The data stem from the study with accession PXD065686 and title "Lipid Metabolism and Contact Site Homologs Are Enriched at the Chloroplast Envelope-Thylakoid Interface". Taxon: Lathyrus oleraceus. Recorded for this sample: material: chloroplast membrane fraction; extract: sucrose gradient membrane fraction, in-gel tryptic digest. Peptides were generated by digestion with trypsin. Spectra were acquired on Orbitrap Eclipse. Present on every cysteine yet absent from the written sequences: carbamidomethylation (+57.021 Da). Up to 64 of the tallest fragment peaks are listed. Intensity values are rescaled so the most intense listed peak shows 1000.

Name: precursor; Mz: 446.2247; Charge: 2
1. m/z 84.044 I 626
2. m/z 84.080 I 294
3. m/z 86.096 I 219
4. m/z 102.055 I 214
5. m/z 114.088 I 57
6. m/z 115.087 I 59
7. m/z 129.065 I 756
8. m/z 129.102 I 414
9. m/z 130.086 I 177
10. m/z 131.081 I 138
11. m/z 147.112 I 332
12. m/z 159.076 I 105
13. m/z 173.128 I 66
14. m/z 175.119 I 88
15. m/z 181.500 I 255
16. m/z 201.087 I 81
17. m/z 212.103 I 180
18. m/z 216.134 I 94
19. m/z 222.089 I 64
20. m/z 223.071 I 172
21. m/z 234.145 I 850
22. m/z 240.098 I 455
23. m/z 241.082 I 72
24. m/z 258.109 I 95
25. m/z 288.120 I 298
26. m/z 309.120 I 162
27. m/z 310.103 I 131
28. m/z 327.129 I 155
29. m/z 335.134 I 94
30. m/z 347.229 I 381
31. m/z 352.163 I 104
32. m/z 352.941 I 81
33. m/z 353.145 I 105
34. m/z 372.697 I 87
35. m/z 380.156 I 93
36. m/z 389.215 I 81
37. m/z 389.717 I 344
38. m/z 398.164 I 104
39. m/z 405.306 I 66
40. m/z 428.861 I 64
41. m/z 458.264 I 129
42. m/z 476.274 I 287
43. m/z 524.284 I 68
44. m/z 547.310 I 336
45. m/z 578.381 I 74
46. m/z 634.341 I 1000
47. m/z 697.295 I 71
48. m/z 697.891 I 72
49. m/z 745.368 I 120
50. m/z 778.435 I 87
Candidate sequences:
1) EQSAEISK (confidence 99%)
PTMs: none; Calculated mass: 890.4345 Da; Error: +0.4 ppm; Explained intensity: 68%; Bond coverage: 6 of 7; Residues the ladder does not order: E1-Q2
Fragment annotation: 84.044 (Imm-E-H2O) | 84.080 (Imm-K-NH3) | 86.096 (Imm-L/I) | 102.055 (a1) | 129.102 (y1-H2O) | 130.086 (y1-NH3) | 131.081 (int. SA-CO) | 147.112 (y1) | 159.076 (int. SA) | 201.087 (int. AE) | 216.134 (y2-H2O) | 234.145 (y2) | 240.098 (b2-H2O) | 241.082 (b2-NH3) | 258.109 (b2) | 288.120 (int. SAE) | 327.129 (b3-H2O) | 347.229 (y3) | 372.697 (y7-H2O++) | 398.164 (b4-H2O) | 458.264 (y4-H2O) | 476.274 (y4) | 547.310 (y5) | 634.341 (y6) | 745.368 (y7-NH3)